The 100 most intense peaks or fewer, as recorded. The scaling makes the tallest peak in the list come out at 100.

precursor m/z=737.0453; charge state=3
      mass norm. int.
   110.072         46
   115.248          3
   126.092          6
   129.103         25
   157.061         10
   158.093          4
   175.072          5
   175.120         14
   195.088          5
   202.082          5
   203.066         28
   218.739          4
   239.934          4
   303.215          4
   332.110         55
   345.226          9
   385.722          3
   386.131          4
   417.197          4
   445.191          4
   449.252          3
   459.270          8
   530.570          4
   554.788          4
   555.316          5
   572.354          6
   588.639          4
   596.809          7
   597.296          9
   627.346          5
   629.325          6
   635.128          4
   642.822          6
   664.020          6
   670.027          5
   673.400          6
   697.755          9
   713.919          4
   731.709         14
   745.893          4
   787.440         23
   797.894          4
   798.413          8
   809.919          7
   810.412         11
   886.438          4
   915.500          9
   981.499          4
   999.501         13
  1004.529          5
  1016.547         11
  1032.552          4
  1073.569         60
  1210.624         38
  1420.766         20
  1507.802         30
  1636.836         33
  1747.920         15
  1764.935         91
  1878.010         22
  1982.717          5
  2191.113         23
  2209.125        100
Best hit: N[+0.9840]TDIRIGDIHLRDNCPVTR
Chance of being right: 30%
Measured neutral mass: 2208.114 Da
Fragment ions: {"2209.125": "precursor", "1764.935": "y(15)", "1073.569": "y(9)", "332.110": "b(3)", "110.072": "imm H", "1210.624": "y(10)", "1878.010": "y(16)", "1747.920": "y(15)-17", "175.120": "y(1)", "999.501": "b(9)", "597.296": "y(10)-17^2+", "596.809": "y(10)-18^2+", "417.197": "a(4)", "445.191": "b(4)", "158.093": "y(1)-17", "981.499": "b(9)-18", "886.438": "b(8)"}

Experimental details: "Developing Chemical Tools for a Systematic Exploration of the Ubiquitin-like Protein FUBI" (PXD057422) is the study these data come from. This one is from Homo sapiens. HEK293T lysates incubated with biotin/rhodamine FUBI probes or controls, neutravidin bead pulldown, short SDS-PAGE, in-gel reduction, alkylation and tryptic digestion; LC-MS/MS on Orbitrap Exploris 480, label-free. Digest: trypsin. Note that the instrument was Orbitrap Exploris 480. Charge deconvolution was applied to those fragments whose charge was readable.